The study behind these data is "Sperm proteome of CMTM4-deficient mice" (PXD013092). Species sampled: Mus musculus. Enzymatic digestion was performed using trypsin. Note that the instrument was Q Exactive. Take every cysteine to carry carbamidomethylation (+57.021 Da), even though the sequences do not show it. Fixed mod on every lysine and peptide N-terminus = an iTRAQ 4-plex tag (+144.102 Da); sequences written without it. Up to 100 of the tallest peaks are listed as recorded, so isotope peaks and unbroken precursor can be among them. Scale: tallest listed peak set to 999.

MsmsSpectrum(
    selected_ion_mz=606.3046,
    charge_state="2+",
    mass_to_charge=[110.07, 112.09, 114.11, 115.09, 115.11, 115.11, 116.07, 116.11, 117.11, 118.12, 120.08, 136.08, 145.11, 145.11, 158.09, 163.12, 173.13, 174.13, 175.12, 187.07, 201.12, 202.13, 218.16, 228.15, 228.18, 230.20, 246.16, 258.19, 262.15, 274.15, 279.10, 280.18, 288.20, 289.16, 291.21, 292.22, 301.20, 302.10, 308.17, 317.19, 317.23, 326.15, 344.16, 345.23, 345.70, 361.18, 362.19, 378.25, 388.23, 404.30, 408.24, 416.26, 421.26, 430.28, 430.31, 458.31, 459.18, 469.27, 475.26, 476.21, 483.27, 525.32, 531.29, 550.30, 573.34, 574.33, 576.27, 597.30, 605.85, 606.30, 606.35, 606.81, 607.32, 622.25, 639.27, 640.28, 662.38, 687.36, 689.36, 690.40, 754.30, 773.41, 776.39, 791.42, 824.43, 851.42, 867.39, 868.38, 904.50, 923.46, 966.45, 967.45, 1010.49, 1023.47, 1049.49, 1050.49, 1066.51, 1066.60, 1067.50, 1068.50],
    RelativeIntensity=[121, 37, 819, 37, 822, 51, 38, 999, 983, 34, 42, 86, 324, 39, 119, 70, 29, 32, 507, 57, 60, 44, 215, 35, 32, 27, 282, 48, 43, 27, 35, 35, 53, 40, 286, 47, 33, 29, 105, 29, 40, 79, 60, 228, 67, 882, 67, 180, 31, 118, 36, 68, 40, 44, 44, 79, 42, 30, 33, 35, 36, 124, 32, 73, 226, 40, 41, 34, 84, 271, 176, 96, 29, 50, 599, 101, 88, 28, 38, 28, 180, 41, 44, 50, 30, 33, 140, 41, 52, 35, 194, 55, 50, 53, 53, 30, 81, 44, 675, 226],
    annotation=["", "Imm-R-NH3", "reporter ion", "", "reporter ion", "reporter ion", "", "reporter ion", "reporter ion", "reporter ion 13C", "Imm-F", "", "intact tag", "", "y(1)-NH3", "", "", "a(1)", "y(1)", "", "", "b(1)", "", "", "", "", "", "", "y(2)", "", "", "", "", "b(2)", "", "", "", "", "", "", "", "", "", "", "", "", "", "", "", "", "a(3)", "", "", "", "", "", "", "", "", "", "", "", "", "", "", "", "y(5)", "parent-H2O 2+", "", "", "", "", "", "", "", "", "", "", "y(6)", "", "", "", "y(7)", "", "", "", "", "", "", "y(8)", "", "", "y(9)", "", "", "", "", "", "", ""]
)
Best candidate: GSFSLGEQSR [90%]
Mods: only the fixed ones | Chemical formula: C48[13C]3H82N15[15N]O18 | Theoretical neutral mass: 1210.6064 Da | Precursor error: -9.7 ppm | Explained intensity: 39% | Bonds covered: 7 of 9 | Protein: DDB1- and CUL4-associated factor 11 (Dcaf11, Q91VU6) | Measured neutral mass: 1210.595 Da | Stretches of unproven order: G6-Q8